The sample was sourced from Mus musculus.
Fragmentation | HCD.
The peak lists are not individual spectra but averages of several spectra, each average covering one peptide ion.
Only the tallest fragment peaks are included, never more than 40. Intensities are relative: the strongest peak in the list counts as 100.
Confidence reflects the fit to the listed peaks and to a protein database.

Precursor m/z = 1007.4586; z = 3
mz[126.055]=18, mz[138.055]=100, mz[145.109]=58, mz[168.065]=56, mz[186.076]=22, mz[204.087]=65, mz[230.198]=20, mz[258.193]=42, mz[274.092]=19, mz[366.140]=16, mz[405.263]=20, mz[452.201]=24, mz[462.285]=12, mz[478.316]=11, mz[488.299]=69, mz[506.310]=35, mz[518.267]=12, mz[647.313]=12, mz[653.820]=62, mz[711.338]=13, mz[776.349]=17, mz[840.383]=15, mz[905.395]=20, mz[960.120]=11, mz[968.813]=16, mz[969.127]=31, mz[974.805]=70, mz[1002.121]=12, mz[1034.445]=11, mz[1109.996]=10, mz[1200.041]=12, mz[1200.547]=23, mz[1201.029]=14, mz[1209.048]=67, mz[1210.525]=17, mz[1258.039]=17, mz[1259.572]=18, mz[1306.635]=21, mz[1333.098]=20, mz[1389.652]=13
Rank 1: (+144.10)-LFTPTNS(+79.97)QVEEEDK(+144.10)EEEENATGR (0.75); or (+144.10)-LFTPT(+79.97)NSQVEEEDK(+144.10)EEEENATGR (0.15)
The fragments leave the site open.
Labelled peaks (top candidate):
mz[126.055]=18 [unassigned], mz[138.055]=100 [unassigned], mz[145.109]=58 [tag ion], mz[168.065]=56 [unassigned], mz[186.076]=22 [unassigned], mz[204.087]=65 [unassigned], mz[230.198]=20 [a1], mz[258.193]=42 [b1], mz[274.092]=19 [unassigned], mz[366.140]=16 [unassigned], mz[405.263]=20 [b2], mz[452.201]=24 [unassigned], mz[462.285]=12 [unassigned], mz[478.316]=11 [a3], mz[488.299]=69 [b3-H2O], mz[506.310]=35 [b3], mz[518.267]=12 [y5], mz[647.313]=12 [y6], mz[653.820]=62 [y10^2], mz[711.338]=13 [y11^2], mz[776.349]=17 [y7], mz[840.383]=15 [y13^2], mz[905.395]=20 [y8], mz[960.120]=11 [unassigned], mz[968.813]=16 [unassigned], mz[969.127]=31 [unassigned], mz[974.805]=70 [p-H3PO4^3], mz[1002.121]=12 [unassigned], mz[1034.445]=11 [y9], mz[1109.996]=10 [y18-H3PO4^2], mz[1200.041]=12 [unassigned], mz[1200.547]=23 [unassigned], mz[1201.029]=14 [unassigned], mz[1209.048]=67 [y20-H3PO4^2], mz[1210.525]=17 [unassigned], mz[1258.039]=17 [y20^2], mz[1259.572]=18 [y21-H3PO4^2], mz[1306.635]=21 [y10], mz[1333.098]=20 [y22-H3PO4^2], mz[1389.652]=13 [unassigned]